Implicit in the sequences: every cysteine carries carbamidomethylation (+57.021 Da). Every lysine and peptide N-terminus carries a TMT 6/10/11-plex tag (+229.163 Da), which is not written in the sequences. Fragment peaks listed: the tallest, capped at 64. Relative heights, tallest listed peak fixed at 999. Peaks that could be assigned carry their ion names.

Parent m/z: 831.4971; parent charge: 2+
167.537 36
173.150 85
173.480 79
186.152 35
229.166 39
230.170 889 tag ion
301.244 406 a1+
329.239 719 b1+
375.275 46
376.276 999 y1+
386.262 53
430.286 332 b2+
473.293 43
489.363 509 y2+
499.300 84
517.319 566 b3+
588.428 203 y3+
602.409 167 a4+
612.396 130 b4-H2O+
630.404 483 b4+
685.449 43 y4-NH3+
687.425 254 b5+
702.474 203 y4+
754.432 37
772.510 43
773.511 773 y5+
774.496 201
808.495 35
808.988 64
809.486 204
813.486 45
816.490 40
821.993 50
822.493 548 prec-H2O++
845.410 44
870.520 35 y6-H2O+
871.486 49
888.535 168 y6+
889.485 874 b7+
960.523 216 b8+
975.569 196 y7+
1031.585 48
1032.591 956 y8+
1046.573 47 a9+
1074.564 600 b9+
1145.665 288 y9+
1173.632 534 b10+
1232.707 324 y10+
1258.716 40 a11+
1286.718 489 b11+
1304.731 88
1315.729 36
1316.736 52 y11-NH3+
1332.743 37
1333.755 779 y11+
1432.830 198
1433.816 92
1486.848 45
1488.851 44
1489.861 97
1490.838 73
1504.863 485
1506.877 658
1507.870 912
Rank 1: VTSIGSDANVIK
How sure: very strong
Mods: only the fixed ones; Formula: C67[13C]8H130N16[15N]2O23; Monoisotopic mass: 1660.9765 Da; Intensity explained: 76%; Backbone bonds with an ion: 11 of 11; Source protein: FAS1 domain-containing protein (CHLRE_12g492700v5, A0A2K3D1W1); Precursor neutral mass: 1660.980 Da; Residues the ladder does not order: none

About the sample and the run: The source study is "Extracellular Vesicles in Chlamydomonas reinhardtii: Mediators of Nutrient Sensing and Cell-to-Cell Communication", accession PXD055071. The sample was prepared from Chlamydomonas reinhardtii. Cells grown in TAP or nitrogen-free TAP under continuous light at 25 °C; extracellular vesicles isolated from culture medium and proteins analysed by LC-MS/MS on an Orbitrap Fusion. Conditions of this sample: material: extracellular vesicles from culture medium. Digestion protease: trypsin. MS2 spectra: HCD, acquired on Orbitrap Fusion.